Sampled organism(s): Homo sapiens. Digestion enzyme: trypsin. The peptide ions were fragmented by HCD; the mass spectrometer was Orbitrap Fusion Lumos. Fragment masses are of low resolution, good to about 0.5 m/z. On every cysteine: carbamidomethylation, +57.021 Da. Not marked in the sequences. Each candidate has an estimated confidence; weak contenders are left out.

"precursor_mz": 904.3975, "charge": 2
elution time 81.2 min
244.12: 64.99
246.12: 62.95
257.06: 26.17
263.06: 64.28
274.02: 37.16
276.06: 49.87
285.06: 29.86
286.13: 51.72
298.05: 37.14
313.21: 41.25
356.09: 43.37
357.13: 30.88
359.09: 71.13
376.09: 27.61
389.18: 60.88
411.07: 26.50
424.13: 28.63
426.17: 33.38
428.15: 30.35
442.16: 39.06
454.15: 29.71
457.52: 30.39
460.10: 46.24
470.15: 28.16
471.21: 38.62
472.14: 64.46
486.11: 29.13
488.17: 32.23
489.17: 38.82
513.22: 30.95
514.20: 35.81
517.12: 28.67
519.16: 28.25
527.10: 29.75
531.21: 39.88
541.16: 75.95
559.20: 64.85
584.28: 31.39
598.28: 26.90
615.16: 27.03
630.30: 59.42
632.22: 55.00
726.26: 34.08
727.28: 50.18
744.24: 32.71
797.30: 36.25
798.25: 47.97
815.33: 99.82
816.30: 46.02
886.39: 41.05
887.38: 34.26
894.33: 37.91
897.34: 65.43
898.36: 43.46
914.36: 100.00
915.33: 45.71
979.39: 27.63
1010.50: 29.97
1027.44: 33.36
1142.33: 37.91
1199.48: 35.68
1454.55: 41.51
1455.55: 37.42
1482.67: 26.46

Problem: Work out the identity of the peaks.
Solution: 263.06 [y2 +IM]; 894.33 [y8]; 460.10 [b5]; 559.20 [b6 +V]; 630.30 [b7 +A]; 744.24 [b8 +N]; 815.33 [b9 +A]; 914.36 [b10 +V]; 1027.44 [b11 +L]; 1199.48 [b13 +DG]; 442.16 [b5-H2O]; 541.16 [b6-H2O]; 726.26 [b8-H2O]; 727.28 [b8-NH3]; 797.30 [b9-H2O]; 1010.50 [b11-NH3]; 531.21 [a6]; 816.30 [b9 iso1]; 915.33 [b10 iso1]

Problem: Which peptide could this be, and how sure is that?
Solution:
- AEGSDVANAVLDGADCIM (very strong, 99%)

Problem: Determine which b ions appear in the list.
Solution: b5, b6, b7, b8, b9, b10, b11 and b13.

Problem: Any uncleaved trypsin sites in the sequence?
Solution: There are none.

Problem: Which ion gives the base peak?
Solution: m/z: 914.36 | Ion: b10 | Description: the first 10 residues (AEGSDVANAV), charge 1+